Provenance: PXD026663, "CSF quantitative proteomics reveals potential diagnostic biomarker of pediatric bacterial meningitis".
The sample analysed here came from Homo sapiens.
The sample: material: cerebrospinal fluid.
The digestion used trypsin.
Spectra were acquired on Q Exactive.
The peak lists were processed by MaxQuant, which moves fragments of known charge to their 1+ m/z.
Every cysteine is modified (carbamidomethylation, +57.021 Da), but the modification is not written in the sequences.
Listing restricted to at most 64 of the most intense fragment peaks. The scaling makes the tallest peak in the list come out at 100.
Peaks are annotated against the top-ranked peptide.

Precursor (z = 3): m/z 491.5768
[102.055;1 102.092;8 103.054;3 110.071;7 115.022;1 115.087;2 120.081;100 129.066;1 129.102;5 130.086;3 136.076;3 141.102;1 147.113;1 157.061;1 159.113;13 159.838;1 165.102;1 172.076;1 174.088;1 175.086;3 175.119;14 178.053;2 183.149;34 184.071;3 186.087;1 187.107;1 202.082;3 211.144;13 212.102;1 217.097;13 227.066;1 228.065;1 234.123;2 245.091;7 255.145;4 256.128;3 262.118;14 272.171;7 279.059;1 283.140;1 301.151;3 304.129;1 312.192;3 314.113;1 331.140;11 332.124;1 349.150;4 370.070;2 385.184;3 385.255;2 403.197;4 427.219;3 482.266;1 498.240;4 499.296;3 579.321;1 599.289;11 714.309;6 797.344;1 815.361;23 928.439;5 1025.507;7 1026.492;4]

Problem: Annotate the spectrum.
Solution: 175.119 y1+ +R | 498.240 y4+ +GHE | 599.289 y5+ +T | 714.309 y6+ +D | 815.361 y7+ +T | 928.439 y8+ +L | 1025.507 y9+ +P | 262.118 b2+ +FN | 349.150 b3+ +S | 797.344 y7-H2O+ | 245.091 b2-NH3+ | 331.140 b3-H2O+ | 332.124 b3-NH3+ | 234.123 a2+ | 159.113 internal SV-CO | 174.088 internal NS-CO | 183.149 internal PL-CO | 184.071 internal NS-H2O | 187.107 internal SV | 202.082 internal NS | 211.144 internal PL | 283.140 internal NSV-H2O | 301.151 internal NSV | 312.192 internal PLT | 427.219 internal PLTD | 102.055 imm(E) | 110.071 imm(H) | 120.081 imm(F)

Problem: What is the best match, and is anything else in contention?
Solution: {"FNSVPLTDTGHER": "very strong"}

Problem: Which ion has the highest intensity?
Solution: It is imm(F) at m/z 120.081: the immonium ion of phenylalanine.

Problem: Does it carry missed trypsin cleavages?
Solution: None were missed.

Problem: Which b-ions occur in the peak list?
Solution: b2 and b3.